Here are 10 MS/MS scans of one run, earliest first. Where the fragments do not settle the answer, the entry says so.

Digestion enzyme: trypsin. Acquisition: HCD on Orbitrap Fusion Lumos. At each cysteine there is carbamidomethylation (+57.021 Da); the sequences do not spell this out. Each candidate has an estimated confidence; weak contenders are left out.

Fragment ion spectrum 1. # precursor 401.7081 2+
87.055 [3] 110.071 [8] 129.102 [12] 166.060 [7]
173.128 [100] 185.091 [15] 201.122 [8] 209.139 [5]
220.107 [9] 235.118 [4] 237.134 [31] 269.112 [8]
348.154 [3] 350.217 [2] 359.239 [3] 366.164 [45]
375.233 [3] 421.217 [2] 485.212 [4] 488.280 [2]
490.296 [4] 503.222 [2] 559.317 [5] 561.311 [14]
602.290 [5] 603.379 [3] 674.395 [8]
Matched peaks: -
Top candidate: unidentified
Measured neutral mass: 801.402 Da

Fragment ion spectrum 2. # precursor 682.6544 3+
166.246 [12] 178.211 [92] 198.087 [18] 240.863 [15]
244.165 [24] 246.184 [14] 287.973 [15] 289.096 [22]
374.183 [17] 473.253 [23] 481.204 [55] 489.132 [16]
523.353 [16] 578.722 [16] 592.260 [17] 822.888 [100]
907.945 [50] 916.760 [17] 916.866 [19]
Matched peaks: y2 at 244.165, y15++ at 822.888, y17++ at 907.945, b3 at 289.096
Top candidate: ACGLPEGQGVRPGAYCEPK
How sure: 60%
Measured neutral mass: 2044.941 Da

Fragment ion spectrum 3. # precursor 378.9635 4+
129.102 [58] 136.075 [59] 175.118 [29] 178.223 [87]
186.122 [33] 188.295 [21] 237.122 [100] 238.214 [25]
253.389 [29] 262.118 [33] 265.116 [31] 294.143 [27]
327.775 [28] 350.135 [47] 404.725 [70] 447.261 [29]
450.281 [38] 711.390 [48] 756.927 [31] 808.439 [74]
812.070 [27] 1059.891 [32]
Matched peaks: y1 at 175.118, y3 at 450.281, y6 at 711.390, y7 at 808.439, y7++ at 404.725, b2 at 265.116, a2 at 237.122, int(GK) at 186.122, int(GGF) at 262.118, imm. Y at 136.075
Top candidate: TYAAGKIPGGFFKR
How sure: 90%
Precursor error: +0.0 ppm
Intensity explained: 54%
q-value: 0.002
Measured neutral mass: 1511.825 Da

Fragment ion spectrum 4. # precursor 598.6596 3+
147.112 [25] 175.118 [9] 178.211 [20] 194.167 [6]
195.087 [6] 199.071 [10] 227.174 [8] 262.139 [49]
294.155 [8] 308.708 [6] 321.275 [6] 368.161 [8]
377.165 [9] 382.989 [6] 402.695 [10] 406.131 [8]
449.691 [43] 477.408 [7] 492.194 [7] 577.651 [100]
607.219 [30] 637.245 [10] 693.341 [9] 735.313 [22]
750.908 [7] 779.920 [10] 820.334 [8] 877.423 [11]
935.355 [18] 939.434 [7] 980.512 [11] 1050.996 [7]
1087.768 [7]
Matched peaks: -
Top candidate: none found
Measured neutral mass: 1792.957 Da

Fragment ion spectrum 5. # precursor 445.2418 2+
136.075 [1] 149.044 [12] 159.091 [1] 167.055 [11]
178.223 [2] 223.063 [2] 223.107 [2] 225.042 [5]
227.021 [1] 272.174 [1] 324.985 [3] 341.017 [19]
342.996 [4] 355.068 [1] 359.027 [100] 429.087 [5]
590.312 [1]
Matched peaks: y6 at 590.312, a2 at 272.174, imm. W at 159.091
Top candidate: WIGADISK
How sure: 55%
Measured neutral mass: 888.469 Da

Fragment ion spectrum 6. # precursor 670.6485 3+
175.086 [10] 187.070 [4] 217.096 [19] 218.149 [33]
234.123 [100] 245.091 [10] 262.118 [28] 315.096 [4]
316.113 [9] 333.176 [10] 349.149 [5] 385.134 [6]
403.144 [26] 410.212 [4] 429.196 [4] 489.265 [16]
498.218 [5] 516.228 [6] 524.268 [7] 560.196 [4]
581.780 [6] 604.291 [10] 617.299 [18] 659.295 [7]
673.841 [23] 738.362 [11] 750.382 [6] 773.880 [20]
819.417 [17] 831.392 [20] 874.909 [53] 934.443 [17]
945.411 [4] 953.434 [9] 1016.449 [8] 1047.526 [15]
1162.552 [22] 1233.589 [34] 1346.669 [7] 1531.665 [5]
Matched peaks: -
Top candidate: none found
Measured neutral mass: 2008.924 Da

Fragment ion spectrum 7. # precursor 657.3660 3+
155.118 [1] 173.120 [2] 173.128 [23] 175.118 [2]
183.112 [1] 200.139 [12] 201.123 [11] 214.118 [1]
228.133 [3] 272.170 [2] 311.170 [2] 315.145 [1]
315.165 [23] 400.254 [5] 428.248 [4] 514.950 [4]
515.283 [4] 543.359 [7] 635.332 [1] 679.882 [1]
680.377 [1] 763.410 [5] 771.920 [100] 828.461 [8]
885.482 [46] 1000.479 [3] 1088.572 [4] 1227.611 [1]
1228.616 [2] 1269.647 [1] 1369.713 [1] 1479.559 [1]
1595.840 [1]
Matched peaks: y1 at 175.118, y5 at 543.359, y12++ at 679.882, y14++ at 771.920, y15++ at 828.461, y16++ at 885.482, b2 at 201.123, b3 at 315.165, b4 at 428.248, y14-NH3++ at 763.410, b2-H2O at 183.112, a2 at 173.128, a4 at 400.254, int(NI-CO) at 200.139, int(VN) at 214.118, int(NI) at 228.133
Top candidate: TVNIPSYQVRPGDVVAVR
How sure: 90%
Precursor error: +0.8 ppm
Intensity explained: 88%
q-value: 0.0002
Measured neutral mass: 1969.076 Da

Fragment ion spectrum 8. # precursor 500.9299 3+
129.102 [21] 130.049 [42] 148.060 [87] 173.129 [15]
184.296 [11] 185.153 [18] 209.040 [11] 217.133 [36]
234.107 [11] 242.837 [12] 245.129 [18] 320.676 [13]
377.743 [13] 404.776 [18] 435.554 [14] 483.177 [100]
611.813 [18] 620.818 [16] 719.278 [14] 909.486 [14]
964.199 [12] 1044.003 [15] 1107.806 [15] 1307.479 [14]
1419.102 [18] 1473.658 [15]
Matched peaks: y1 at 148.060, b7 at 909.486, b10++ at 620.818, y1-H2O at 130.049, b10-H2O++ at 611.813
Top candidate: KINDKYFPFSIE
How sure: 90%
Precursor error: +1.2 ppm
Intensity explained: 30%
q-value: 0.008
Measured neutral mass: 1499.768 Da

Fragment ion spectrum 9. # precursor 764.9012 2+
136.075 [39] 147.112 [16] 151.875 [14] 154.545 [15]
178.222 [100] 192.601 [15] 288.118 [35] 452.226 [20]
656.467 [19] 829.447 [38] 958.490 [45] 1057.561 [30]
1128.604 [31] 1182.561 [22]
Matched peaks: y8 at 829.447, y9 at 958.490, y10 at 1057.561, y11 at 1128.604, b3 at 288.118
Top candidate: TDALAVEGLNAALDR
How sure: 90%
Precursor error: -0.9 ppm
Intensity explained: 41%
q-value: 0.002
Measured neutral mass: 1527.788 Da

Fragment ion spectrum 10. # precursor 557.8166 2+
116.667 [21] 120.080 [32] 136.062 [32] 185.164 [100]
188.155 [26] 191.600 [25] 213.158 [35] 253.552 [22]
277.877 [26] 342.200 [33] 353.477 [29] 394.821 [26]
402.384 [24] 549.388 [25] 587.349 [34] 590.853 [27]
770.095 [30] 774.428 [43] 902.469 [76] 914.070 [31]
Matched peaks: y5 at 587.349, y7 at 902.469, b2 at 213.158, b3 at 342.200, a2 at 185.164
Top candidate: VIEWGELIR
How sure: 50%
Measured neutral mass: 1113.619 Da